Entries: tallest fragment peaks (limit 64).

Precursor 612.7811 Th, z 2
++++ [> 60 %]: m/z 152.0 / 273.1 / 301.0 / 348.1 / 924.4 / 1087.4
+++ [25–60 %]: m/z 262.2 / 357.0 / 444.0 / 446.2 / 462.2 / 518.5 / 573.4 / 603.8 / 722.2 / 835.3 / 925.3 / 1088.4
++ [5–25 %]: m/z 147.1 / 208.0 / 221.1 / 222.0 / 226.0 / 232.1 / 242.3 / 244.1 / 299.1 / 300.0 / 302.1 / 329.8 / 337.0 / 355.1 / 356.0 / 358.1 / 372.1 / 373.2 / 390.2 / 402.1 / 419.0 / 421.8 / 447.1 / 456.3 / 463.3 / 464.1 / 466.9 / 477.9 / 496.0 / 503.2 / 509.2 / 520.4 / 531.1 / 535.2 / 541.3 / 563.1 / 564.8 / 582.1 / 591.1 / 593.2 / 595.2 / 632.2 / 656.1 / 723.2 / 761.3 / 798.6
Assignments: y1 = 147.1; y2-H2O = 244.1; y2 = 262.2; a2 = 273.1; b2 = 301.0; y3-H2O or y6-H2O^2 = 372.1; y3 = 390.2; b3 = 464.1; y4 = 503.2; b4 = 593.2; prec-H2O^2 = 603.8; y5 = 632.2; b5 = 722.2; b5 isotope = 723.2; y6 = 761.3; b6 = 835.3; y7 = 924.4; y7 isotope = 925.3; y8 = 1087.4; y8 isotope = 1088.4
Sequence: HYYEELQDK, probability 99%
PTMs: none | Formula: C55H77N13O19 | Theoretical neutral mass: 1223.5459 Da | Precursor error: +1.5 ppm | Matched intensity: 42% | Cleavages seen: 8 of 8 | Taxon: Filifactor alocis

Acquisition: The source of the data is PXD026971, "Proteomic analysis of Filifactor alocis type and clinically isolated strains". The biological source of the sample is Filifactor alocis. Conditions of this sample: material: cells; medium: fastidious anaerobe agar; time: 3 days; extract: tryptic digest (PreOmics iST). Proteolytic enzyme: trypsin. The fragmentation method was HCD, and the measurements were made on Orbitrap Fusion. Fragments were measured at unit resolution, so match them within 0.5 m/z.